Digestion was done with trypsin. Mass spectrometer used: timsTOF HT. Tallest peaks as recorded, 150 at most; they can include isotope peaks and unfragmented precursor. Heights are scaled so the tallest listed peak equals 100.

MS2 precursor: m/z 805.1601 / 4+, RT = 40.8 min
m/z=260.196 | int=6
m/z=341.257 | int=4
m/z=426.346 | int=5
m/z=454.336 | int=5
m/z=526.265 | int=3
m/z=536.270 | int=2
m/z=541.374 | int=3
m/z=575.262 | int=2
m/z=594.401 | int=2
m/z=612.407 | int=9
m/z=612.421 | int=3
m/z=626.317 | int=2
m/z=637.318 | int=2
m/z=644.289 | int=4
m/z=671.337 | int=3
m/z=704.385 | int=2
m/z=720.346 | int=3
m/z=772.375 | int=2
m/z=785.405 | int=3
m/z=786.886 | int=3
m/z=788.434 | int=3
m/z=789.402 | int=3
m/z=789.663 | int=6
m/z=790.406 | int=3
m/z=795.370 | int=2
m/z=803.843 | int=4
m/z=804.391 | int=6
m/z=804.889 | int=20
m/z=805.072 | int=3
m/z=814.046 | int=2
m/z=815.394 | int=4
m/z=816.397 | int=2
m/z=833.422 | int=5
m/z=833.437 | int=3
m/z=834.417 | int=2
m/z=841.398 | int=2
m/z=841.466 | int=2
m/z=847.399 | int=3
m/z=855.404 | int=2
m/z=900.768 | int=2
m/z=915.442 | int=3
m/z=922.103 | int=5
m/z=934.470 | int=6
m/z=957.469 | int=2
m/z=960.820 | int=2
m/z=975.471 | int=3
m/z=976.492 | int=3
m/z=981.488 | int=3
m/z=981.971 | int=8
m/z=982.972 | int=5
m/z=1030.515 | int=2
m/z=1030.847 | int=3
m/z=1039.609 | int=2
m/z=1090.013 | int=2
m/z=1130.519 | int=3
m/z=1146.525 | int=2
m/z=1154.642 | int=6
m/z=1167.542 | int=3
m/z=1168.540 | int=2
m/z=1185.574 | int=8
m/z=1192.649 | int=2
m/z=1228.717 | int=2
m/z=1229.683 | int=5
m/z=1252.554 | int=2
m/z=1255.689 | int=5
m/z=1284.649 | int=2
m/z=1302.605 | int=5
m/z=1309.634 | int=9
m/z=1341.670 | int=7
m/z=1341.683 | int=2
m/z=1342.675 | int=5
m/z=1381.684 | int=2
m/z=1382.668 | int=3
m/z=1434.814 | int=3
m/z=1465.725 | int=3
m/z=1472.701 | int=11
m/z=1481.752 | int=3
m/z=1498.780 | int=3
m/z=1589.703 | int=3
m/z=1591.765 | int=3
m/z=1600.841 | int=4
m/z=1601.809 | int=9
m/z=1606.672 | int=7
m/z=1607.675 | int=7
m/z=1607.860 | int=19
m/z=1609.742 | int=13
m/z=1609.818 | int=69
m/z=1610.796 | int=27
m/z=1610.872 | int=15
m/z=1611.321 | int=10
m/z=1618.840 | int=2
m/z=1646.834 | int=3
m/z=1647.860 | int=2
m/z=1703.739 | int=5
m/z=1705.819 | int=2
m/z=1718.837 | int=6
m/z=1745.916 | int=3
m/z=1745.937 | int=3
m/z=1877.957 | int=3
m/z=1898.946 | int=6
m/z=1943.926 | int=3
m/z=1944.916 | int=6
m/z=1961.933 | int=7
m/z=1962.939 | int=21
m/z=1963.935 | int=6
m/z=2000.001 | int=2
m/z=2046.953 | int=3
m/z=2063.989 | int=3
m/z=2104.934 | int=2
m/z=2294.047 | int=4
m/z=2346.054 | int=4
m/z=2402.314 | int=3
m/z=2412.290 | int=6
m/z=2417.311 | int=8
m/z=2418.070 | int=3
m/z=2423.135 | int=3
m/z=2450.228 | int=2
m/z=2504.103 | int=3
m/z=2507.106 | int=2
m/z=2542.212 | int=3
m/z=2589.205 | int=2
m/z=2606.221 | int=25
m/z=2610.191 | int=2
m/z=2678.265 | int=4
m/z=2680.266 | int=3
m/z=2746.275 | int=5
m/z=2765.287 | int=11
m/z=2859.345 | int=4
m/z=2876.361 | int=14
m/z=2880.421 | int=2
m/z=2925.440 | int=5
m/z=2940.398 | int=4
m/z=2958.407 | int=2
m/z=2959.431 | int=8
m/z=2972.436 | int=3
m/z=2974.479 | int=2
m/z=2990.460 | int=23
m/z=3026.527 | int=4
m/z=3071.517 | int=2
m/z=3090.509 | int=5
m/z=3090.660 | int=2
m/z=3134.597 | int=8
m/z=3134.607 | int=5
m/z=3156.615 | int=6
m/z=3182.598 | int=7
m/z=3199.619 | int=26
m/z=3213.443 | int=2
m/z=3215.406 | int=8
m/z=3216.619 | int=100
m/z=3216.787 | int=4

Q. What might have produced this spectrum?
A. KVILSAPSKDDTPM[Oxidation]FVMGVNHTELTDDIK (prob. 98%)

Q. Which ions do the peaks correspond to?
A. 260.196 (y2+); 341.257 (b3+); 426.346 (a4+); 454.336 (b4+); 536.270 (y9++); 541.374 (b5+); 594.401 (b6-H2O+); 612.407 (b6+); 626.317 (b17+++); 644.289 (PSKDDT internal); 671.337 (y12++); 704.385 (y6+); 833.422 (y7+); 922.103 (y25+++); 934.470 (y8+); 981.971 (y17++); 1030.515 (y28+++); 1030.847 (y28+++ M+1); 1039.609 (b10+); 1090.013 (y19++); 1154.642 (b11+); 1167.542 (y10-H2O+); 1168.540 (y10-H2O+ M+1); 1185.574 (y10+); 1255.689 (b12+); 1284.649 (y11+); 1341.670 (y12+); 1342.675 (y12+ M+1); 1382.668 (y25++); 1472.701 (y13+); 1481.752 (b14-H2O+); 1646.834 (b15+); 1718.837 (y15+); 1745.916 (b16+); 1944.916 (y17-H2O+); 1962.939 (y17+); 1963.935 (y17+ M+1); 2046.953 (y18-NH3+); 2063.989 (y18+); 2294.047 (y20+); 2450.228 (b23-CH4SO+); 2542.212 (y23-CH4SO+); 2589.205 (y23-NH3+); 2606.221 (y23+); 2746.275 (y25-H2O+); 2859.345 (y26-H2O+); 2940.398 (b27-H2O+); 2958.407 (b27+); 2972.436 (y27-H2O+); 2990.460 (y27+); 3071.517 (b28+)

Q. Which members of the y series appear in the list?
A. y2, y6, y7, y8, y9, y10, y11, y12, y13, y15, y17, y18, y19, y20, y23, y25, y27 and y28.

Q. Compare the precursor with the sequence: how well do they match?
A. Using the theoretical m/z of 805.1584, one obtains an error of +2.1 ppm.